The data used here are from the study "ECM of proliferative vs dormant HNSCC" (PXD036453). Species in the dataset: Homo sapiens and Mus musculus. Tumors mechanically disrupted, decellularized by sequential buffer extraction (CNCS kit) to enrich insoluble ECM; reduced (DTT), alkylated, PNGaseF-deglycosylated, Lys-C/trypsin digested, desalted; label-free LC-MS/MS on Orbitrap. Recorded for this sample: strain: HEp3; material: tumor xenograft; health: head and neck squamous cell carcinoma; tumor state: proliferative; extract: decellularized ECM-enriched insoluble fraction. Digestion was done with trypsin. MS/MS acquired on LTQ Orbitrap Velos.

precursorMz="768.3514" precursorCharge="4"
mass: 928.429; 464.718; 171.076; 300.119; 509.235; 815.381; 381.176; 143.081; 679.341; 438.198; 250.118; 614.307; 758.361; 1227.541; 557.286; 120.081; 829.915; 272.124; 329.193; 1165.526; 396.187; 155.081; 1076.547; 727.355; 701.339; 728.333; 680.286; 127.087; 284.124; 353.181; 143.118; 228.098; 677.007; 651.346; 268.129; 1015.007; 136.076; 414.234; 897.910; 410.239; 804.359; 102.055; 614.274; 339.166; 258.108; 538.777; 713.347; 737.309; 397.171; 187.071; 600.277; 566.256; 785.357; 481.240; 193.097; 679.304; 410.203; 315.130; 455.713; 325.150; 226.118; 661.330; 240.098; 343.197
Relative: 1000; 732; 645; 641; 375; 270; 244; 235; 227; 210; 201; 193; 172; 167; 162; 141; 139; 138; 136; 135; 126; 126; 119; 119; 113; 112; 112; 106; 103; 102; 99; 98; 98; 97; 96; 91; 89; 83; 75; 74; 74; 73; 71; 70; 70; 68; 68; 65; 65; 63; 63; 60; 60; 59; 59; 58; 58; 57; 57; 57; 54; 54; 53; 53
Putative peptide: GLP[Oxidation]GPP[Oxidation]GAP[Oxidation]GPQGFQGPPGEP[Oxidation]GEP[Oxidation]GGSGPMGPR
ID confidence: speculative, 25%
Peak annotations: y3 329.193, y5 557.286, y6 614.307, y7 701.339, y8 758.361, y9 815.381, y10 928.429, y10++ 464.718, y13 1227.541, y13++ 614.274, y17++ 804.359, b8 679.341, y10-H2O++ 455.713, b8-H2O 661.330, a2 143.118, a8 651.346, P[Oxidation]GG internal 228.098, P[Oxidation]GP internal 268.129, PGE internal 284.124, GEP[Oxidation] internal 300.119, P[Oxidation]GGS internal 315.130, GPP[Oxidation]G internal 325.150, PP[Oxidation]GA internal 339.166, P[Oxidation]GPP[Oxidation] internal 381.176, P[Oxidation]GPQ internal 396.187, PGEP[Oxidation] internal 397.171, P[Oxidation]GPP[Oxidation]G internal 438.198, P[Oxidation]GPP[Oxidation]GA internal 509.235, P[Oxidation]GPQGF internal 600.277, imm(E) 102.055, imm(F) 120.081